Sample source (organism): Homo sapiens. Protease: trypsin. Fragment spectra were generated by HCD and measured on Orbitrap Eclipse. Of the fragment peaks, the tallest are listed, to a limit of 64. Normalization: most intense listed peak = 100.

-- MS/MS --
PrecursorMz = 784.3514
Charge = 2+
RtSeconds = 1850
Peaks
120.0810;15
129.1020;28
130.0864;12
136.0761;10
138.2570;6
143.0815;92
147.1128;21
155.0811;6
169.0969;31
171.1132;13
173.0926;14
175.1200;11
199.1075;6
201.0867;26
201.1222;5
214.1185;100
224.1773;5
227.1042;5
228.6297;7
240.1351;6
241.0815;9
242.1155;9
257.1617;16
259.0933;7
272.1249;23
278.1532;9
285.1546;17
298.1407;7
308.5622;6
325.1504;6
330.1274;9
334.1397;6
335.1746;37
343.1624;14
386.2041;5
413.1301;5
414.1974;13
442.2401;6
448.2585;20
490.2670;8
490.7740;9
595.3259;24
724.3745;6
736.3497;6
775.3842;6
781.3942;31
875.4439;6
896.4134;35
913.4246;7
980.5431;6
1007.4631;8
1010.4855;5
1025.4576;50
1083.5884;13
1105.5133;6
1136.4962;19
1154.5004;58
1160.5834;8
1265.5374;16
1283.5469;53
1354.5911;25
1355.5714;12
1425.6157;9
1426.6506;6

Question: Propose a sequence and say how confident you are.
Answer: AAAAEEEDGEFLGMK [high, 99%]

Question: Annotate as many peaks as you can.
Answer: 120.0810 [immonium F], 129.1020 [y1-H2O], 130.0864 [y1-NH3], 143.0815 [b2], 147.1128 [y1], 171.1132 [internal LG], 173.0926 [internal AE-CO], 201.0867 [internal AE], 214.1185 [b3], 241.0815 [internal EE-H2O], 257.1617 [a4], 259.0933 [internal EE], 272.1249 [internal AAE], 278.1532 [y2], 285.1546 [b4], 330.1274 [internal AEE], 334.1397 [internal GEF], 335.1746 [y3], 343.1624 [internal AAAE], 386.2041 [a5], 414.1974 [b5], 448.2585 [y4], 595.3259 [y5], 724.3745 [y6], 781.3942 [y7], 896.4134 [y8], 1025.4576 [y9], 1136.4962 [y10-H2O], 1154.5004 [y10], 1265.5374 [y11-H2O], 1283.5469 [y11], 1354.5911 [y12], 1425.6157 [y13]